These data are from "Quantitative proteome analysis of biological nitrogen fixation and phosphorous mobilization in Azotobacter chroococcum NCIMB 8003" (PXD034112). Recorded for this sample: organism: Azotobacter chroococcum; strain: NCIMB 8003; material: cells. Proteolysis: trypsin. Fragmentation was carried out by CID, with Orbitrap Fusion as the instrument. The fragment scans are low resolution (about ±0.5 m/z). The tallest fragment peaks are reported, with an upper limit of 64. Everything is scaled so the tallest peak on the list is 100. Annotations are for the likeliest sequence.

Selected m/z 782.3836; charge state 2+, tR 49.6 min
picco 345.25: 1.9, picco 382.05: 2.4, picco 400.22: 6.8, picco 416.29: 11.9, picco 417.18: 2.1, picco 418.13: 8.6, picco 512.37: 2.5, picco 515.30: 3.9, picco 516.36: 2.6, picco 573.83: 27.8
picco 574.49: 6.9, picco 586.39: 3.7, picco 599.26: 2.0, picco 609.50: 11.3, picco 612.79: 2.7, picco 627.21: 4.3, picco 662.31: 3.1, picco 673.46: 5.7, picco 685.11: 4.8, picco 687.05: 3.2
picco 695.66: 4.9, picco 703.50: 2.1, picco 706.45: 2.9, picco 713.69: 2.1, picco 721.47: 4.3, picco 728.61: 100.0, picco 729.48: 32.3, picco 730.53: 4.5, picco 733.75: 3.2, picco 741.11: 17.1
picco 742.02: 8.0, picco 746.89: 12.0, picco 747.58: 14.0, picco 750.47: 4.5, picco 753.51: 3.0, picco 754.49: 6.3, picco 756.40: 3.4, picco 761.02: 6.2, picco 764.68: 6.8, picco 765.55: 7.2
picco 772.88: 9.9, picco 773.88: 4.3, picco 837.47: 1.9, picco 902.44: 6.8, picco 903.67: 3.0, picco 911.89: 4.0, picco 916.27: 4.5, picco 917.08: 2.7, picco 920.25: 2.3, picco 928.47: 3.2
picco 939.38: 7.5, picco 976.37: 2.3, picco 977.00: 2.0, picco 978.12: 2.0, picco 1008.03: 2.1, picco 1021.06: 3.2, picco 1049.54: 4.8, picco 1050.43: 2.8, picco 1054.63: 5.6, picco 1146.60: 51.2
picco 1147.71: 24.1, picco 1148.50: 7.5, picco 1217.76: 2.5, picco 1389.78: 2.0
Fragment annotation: y3 +AVR 345.25, y4 +A 416.29, y6 +AV 586.39, y7 +S 673.46, y9 +DN 902.44, y11 +PF 1146.60, y11 2+ 573.83, y12 +A 1217.76, y12 2+ 609.50, b5 418.13, b7 +PF 662.31, b12 1148.50, b5-H2O 400.22, p-H2O 2+ 772.88, y4 13C 417.18, y11 13C 1147.71
Potential peptides:
1) SSGDAPFDNSAVAAVR (prob. 99%)
PTMs: none
Chemical formula: C65H102N20O25
Theoretical neutral mass: 1562.7325 Da
Precursor error: +12.9 ppm
Backbone bonds with an ion: 7 of 15
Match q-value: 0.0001
Measured neutral mass: 1562.753 Da